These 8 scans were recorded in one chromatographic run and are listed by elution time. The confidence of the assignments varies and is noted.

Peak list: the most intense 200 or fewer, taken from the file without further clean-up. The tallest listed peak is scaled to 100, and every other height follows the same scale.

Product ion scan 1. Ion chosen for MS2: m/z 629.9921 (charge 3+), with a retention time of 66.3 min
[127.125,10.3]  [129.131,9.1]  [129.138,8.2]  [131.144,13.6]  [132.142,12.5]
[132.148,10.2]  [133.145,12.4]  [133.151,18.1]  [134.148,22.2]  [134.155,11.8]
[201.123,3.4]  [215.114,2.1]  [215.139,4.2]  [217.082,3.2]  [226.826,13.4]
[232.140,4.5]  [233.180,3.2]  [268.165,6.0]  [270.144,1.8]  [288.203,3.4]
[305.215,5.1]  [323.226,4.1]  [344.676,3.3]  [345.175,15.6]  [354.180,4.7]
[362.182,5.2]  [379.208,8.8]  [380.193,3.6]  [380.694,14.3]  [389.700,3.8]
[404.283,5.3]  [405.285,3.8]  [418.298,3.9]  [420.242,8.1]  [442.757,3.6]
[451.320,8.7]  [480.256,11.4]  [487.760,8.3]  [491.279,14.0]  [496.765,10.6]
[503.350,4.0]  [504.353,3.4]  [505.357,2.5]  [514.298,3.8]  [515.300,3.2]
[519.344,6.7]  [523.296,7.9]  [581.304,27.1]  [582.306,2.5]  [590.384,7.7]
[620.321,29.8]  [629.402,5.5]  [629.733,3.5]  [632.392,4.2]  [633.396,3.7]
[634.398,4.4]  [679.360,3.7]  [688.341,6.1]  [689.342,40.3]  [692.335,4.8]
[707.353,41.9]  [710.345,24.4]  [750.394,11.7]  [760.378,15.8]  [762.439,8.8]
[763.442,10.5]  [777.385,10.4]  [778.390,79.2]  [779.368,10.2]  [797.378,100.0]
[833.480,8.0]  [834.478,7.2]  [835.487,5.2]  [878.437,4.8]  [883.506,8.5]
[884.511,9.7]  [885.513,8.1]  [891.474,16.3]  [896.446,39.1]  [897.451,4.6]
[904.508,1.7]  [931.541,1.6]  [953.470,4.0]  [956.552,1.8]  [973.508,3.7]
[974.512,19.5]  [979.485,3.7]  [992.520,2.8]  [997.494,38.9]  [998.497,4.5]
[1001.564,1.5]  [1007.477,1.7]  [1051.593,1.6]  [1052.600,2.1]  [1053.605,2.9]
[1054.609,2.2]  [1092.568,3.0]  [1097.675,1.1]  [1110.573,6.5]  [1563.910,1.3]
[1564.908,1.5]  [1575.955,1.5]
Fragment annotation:
232.140	y(2) +GR
379.208	y(3) +F
480.256	y(4) +T
581.304	y(5) +T
710.345	y(6) +E
797.378	y(7) +S
896.446	y(8) +V
997.494	y(9) +T
1110.573	y(10) +L
420.242	b(1) +[TMTpro]-D
491.279	b(2) +A
620.321	b(3) +Q[Deamidated]
707.353	b(4) +S
778.390	b(5) +A
891.474	b(6) +L
992.520	b(7) +T
215.114	y(2)-NH3
362.182	y(3)-NH3
692.335	y(6)-H2O
779.368	y(7)-H2O
878.437	y(8)-H2O
979.485	y(9)-H2O
1092.568	y(10)-H2O
689.342	b(4)-H2O
760.378	b(5)-H2O
974.512	b(7)-H2O
679.360	a(4)
750.394	a(5)
201.123	int(TV)
215.139	int(LT)
217.082	int(Q[Deamidated]S)
305.215	cleaved tag
127.125	reporter
129.131	reporter
129.138	reporter
131.144	reporter
132.142	reporter
132.148	reporter
133.145	reporter
133.151	reporter
134.148	reporter
134.155	reporter
582.306	y(5)+i
897.451	y(8)+i
998.497	y(9)+i
Call: [TMTpro]-DAQ[Deamidated]SALTVSETTFGR (almost certain)
PTMs: a TMTpro tag on the N-terminus and deamidation on Q3 | Intensity explained: 71%

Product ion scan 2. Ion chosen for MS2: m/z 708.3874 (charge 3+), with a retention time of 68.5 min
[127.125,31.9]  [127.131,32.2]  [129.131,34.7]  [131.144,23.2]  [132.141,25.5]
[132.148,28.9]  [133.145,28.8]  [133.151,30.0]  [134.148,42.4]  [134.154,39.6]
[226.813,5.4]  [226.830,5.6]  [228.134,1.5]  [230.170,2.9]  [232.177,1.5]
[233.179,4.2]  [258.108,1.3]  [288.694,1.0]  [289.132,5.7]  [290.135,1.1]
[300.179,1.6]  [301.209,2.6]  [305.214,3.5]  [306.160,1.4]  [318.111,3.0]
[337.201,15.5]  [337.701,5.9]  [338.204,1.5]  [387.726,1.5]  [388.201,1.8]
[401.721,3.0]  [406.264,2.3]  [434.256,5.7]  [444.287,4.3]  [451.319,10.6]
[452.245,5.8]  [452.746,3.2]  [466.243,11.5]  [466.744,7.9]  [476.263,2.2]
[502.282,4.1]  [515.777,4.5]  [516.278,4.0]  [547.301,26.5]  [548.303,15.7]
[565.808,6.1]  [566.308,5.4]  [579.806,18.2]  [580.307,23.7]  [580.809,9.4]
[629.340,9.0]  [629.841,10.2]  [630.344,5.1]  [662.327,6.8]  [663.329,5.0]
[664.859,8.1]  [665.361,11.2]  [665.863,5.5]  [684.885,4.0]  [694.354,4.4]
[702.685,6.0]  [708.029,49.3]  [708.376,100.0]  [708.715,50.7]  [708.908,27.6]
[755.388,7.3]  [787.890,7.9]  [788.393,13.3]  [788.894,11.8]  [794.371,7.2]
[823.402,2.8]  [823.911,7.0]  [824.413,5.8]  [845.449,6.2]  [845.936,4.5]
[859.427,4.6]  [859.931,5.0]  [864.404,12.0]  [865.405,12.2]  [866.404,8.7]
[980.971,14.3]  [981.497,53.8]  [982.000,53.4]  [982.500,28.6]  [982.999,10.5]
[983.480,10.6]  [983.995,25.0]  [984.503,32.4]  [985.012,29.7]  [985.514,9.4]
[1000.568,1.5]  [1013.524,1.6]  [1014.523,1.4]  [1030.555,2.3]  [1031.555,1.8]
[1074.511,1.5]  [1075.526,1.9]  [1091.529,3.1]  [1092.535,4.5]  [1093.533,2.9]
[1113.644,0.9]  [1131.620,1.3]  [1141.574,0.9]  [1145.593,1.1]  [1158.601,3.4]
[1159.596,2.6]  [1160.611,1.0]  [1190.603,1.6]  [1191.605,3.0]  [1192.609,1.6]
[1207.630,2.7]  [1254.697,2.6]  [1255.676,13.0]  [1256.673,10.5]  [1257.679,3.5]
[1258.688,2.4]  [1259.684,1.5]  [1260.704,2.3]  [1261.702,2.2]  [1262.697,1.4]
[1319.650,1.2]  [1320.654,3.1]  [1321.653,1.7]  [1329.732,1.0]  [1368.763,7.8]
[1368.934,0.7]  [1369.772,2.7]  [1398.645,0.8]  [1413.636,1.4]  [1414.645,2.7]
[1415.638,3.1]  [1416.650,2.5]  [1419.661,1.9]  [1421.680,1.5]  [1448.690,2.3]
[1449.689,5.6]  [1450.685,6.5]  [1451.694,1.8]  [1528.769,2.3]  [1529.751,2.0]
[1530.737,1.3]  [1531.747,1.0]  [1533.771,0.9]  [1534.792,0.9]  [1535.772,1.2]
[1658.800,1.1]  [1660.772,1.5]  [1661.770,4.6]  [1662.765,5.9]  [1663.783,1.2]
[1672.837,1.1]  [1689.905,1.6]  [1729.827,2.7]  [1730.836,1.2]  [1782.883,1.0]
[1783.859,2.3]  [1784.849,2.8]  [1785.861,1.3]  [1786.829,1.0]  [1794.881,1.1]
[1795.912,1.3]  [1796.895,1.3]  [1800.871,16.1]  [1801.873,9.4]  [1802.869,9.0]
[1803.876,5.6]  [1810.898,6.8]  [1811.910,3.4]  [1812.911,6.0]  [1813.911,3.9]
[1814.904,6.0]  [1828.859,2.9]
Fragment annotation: -
Call: no confident match

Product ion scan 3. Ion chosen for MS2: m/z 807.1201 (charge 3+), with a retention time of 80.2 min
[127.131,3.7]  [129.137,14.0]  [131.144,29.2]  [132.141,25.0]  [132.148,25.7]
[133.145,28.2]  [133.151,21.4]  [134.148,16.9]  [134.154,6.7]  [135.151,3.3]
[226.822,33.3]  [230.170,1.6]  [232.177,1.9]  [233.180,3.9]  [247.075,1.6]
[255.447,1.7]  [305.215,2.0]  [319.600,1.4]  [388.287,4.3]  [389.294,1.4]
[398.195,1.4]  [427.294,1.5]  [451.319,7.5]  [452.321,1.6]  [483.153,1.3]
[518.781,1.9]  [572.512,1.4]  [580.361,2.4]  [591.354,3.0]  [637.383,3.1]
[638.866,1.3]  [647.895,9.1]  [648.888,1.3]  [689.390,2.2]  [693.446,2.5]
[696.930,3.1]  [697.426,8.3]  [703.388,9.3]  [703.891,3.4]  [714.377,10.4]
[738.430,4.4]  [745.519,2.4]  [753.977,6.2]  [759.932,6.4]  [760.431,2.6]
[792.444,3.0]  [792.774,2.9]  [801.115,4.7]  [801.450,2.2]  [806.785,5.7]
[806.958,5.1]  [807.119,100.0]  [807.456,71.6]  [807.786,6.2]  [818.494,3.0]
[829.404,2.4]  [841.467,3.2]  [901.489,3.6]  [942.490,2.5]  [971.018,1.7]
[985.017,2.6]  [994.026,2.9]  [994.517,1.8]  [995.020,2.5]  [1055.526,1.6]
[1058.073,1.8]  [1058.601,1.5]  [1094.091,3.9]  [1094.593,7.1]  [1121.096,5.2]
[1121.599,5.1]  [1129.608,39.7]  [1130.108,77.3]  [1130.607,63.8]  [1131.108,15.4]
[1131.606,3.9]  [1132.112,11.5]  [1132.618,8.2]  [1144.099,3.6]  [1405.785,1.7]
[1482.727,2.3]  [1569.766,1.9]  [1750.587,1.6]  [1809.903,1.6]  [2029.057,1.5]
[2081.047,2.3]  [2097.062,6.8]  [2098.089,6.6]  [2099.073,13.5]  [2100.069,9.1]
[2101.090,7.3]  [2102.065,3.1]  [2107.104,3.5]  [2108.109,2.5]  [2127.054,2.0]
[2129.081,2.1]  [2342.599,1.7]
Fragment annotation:
451.319	y(1) +K[TMTpro]
580.361	y(2) +E
637.383	y(3) +G
738.430	y(4) +T
901.489	y(5) +Y
1482.727	y(9)
1569.766	y(10) +S
1405.785	b(6)
703.388	b(6)^2
759.932	b(7)^2 +I
841.467	b(8)^2 +Y
985.017	b(11)^2 +TGE
801.115	prec-H2O^3
807.119	prec^3
305.215	cleaved tag
127.131	reporter
129.137	reporter
131.144	reporter
132.141	reporter
132.148	reporter
133.145	reporter
133.151	reporter
134.148	reporter
134.154	reporter
135.151	reporter
452.321	y(1)+i
703.891	b(6)^2+i
760.431	b(7)^2+i
801.450	prec-H2O^3+i
807.456	prec^3+i
807.786	prec^3+2i
Call: [TMTpro]-K[TMTpro]ISWMEIYTGEK[TMTpro] with a sodium ion in place of a proton (+21.982 Da) (unlocalised) (about even)

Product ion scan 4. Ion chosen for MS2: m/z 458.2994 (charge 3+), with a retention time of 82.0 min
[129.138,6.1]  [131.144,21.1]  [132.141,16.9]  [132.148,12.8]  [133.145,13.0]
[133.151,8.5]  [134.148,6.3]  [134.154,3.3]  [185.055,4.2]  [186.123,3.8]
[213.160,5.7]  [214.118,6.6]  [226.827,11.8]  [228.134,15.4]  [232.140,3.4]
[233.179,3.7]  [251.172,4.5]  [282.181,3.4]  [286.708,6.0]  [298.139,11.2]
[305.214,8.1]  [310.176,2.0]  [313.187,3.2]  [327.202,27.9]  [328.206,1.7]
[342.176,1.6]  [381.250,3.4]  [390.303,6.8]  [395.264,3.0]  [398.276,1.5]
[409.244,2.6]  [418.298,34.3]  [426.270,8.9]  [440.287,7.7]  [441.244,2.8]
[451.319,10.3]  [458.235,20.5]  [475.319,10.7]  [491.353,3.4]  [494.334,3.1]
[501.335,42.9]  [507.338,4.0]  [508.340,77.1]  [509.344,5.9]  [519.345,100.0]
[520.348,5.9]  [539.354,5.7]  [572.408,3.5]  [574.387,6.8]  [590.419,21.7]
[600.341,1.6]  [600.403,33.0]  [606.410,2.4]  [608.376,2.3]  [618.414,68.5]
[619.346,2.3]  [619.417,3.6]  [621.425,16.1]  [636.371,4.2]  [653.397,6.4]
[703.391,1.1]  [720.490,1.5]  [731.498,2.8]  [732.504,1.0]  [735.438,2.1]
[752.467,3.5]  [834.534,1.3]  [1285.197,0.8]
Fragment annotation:
451.319	y(1) +K[TMTpro]
508.340	y(2) +G
621.425	y(3) +L
720.490	y(4) +V
834.534	y(5) +N
228.134	b(2) +LN
327.202	b(3) +V
440.287	b(4) +L
539.354	b(5) +V
653.397	b(6) +N
752.467	b(7) +V
310.176	b(3)-NH3
636.371	b(6)-NH3
735.438	b(7)-NH3
313.187	int(VNV)
426.270	int(NVLV)
305.214	cleaved tag
129.138	reporter
131.144	reporter
132.141	reporter
132.148	reporter
133.145	reporter
133.151	reporter
134.148	reporter
134.154	reporter
328.206	b(3)+i
509.344	y(2)+i
Call: LNVLVNVLGK[TMTpro] (almost certain)
PTMs: a TMTpro tag on K10 | Intensity explained: 39%

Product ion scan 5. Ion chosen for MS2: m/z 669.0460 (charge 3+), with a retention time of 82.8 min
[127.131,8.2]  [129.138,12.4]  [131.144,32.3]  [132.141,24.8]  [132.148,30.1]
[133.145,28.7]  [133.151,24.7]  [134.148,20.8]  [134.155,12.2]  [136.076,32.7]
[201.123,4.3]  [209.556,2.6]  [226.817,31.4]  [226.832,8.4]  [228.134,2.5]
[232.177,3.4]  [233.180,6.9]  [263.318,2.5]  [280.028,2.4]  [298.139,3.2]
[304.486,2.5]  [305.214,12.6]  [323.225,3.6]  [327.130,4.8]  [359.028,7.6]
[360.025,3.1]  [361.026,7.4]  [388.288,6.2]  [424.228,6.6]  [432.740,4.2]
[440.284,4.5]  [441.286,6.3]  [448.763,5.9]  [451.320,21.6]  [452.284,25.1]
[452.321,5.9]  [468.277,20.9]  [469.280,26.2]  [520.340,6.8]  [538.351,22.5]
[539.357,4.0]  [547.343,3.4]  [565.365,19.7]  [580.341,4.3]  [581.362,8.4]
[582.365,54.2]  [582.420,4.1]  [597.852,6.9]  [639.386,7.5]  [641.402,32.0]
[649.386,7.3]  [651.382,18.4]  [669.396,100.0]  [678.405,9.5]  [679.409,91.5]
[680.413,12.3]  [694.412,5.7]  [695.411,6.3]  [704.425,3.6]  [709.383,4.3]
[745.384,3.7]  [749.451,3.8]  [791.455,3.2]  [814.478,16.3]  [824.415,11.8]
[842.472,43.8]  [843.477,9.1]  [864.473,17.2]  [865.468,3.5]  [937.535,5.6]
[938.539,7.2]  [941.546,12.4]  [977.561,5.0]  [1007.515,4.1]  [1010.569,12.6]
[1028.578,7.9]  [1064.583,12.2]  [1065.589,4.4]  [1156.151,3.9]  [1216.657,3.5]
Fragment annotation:
451.320	y(1) +K[TMTpro]
538.351	y(2) +S
749.451	y(4) +T[Dehydrated]Q
864.473	y(5) +D
432.740	y(5)^2
977.561	y(6) +L
1064.583	y(7) +S
452.284	b(1) +[TMTpro]-F
565.365	b(2) +L
679.409	b(3) +N
842.472	b(4) +Y
941.546	b(5) +V
1028.578	b(6) +S
520.340	y(2)-H2O
649.386	y(3)-NH3
424.228	y(5)-NH3^2
1010.569	b(6)-H2O
814.478	a(4)
201.123	int(SL)
228.134	int(LN)
327.130	int(DT[Dehydrated]Q)
136.076	Imm-Y
305.214	cleaved tag
127.131	reporter
129.138	reporter
131.144	reporter
132.141	reporter
132.148	reporter
133.145	reporter
133.151	reporter
134.148	reporter
134.155	reporter
452.321	y(1)+i
539.357	y(2)+i
680.413	b(3)+i
843.477	b(4)+i
1065.589	y(7)+i
Call: [TMTpro]-FLNYVSLDT[Dehydrated]QSK[TMTpro] (more likely than not); else [TMTpro]-FLNYVSLD[Dehydrated]TQSK[TMTpro] (less likely)
Localization is not certain.

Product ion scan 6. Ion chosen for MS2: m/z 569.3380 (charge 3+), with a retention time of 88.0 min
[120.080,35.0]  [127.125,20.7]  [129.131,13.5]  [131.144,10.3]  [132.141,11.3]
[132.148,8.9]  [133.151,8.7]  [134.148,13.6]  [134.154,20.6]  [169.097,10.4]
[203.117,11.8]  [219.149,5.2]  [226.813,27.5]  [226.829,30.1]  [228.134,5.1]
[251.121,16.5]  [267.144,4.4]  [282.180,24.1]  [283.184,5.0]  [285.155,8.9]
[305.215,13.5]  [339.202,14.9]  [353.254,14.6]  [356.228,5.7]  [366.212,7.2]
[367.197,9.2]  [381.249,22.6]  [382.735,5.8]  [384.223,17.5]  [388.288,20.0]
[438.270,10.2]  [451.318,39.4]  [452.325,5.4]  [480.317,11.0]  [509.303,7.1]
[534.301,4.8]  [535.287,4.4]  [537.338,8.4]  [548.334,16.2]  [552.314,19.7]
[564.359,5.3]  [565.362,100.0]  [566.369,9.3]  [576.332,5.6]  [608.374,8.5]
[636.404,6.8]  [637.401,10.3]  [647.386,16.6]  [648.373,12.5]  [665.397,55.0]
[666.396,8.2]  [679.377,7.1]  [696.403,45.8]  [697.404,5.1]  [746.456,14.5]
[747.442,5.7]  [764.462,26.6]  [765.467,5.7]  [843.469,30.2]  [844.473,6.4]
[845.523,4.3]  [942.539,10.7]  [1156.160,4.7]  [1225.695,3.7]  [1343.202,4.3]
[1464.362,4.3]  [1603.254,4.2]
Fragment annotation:
451.318	y(1) +K[TMTpro]
565.362	y(2) +N
696.403	y(3) +M
843.469	y(4) +F
942.539	y(5) +V
228.134	b(2) +QV
285.155	b(3) +G
384.223	b(4) +V
552.314	b(6) +PA
665.397	b(7) +L
764.462	b(8) +V
548.334	y(2)-NH3
679.377	y(3)-NH3
267.144	b(3)-H2O
366.212	b(4)-H2O
367.197	b(4)-NH3
534.301	b(6)-H2O
535.287	b(6)-NH3
647.386	b(7)-H2O
648.373	b(7)-NH3
746.456	b(8)-H2O
747.442	b(8)-NH3
845.523	b(9)-H2O
356.228	a(4)
637.401	a(7)
169.097	int(PA)
282.180	int(PAL)
381.249	int(VPAL)
480.317	int(PALVV)
120.080	Imm-F
305.215	cleaved tag
127.125	reporter
129.131	reporter
131.144	reporter
132.141	reporter
132.148	reporter
133.151	reporter
134.148	reporter
134.154	reporter
283.184	int(PAL)+i
452.325	y(1)+i
566.369	y(2)+i
666.396	b(7)+i
697.404	y(3)+i
765.467	b(8)+i
844.473	y(4)+i
Call: QVGVPALVVFMNK[TMTpro] (almost certain)
PTMs: a TMTpro tag on K13 | Intensity explained: 77% | Taxon: Bdellovibrio bacteriovorus

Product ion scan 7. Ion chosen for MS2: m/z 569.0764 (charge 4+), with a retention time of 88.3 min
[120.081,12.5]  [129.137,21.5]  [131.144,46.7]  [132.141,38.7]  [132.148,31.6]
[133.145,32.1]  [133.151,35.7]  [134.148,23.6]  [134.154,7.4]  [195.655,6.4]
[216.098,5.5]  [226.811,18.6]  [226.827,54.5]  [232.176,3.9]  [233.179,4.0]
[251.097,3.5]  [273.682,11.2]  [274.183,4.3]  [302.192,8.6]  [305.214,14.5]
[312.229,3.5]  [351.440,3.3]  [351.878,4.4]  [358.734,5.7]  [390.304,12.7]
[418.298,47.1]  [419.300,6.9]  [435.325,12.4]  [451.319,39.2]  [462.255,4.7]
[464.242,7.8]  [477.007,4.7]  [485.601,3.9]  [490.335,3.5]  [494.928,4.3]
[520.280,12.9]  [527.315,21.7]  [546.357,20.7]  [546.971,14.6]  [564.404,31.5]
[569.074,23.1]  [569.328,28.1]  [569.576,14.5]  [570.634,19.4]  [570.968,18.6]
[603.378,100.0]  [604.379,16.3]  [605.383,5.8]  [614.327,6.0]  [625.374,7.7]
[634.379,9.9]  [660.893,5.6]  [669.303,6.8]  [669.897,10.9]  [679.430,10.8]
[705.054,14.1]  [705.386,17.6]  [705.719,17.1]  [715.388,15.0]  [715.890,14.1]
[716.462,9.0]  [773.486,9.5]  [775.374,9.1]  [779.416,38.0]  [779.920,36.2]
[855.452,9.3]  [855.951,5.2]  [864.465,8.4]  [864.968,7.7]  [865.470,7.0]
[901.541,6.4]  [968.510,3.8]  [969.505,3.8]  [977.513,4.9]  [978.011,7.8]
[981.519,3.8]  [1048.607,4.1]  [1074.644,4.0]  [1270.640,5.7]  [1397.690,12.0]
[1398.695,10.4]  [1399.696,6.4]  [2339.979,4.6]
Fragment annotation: -
Call: none found

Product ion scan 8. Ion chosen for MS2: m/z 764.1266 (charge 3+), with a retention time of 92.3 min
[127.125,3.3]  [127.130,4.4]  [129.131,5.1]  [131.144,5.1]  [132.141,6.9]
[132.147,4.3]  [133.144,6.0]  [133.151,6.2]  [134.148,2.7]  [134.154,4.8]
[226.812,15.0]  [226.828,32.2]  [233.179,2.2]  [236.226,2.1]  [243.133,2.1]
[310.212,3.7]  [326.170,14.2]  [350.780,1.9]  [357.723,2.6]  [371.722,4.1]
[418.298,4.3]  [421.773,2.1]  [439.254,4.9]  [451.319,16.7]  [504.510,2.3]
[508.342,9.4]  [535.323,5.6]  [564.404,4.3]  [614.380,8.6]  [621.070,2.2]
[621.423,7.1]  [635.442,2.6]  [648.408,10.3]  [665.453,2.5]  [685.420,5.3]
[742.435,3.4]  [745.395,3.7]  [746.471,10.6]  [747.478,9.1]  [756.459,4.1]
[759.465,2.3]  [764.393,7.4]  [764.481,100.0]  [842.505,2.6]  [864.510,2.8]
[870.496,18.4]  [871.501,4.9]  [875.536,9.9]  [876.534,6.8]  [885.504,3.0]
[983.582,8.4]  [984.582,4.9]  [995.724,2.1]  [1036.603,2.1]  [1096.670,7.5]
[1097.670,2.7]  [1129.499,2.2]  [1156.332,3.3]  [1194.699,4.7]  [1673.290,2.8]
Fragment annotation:
451.319	y(1) +K[TMTpro]
614.380	y(2) +Y
756.459	y(4) +AA
885.504	y(5) +E
1194.699	y(8) +PVL
418.298	b(1) +[TMTpro]-L
685.420	b(4) +LD[Dehydrated]G
742.435	b(5) +G
870.496	b(6) +Q
983.582	b(7) +L
1096.670	b(8) +I
842.505	a(6)
310.212	int(IPV)
439.254	int(PVLE)
127.125	reporter
127.130	reporter
129.131	reporter
131.144	reporter
132.141	reporter
132.147	reporter
133.144	reporter
133.151	reporter
134.148	reporter
134.154	reporter
871.501	b(6)+i
984.582	b(7)+i
1097.670	b(8)+i
Call: [TMTpro]-LLD[Dehydrated]GGQLIPVLEAAYK[TMTpro] (highly likely)
PTMs: a TMTpro tag on the N-terminus, dehydration on D3 and a TMTpro tag on K16 | Intensity explained: 35% | Taxon: Bdellovibrio bacteriovorus

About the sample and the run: The proteins had been digested by trypsin. Acquisition was done on Orbitrap Fusion Lumos.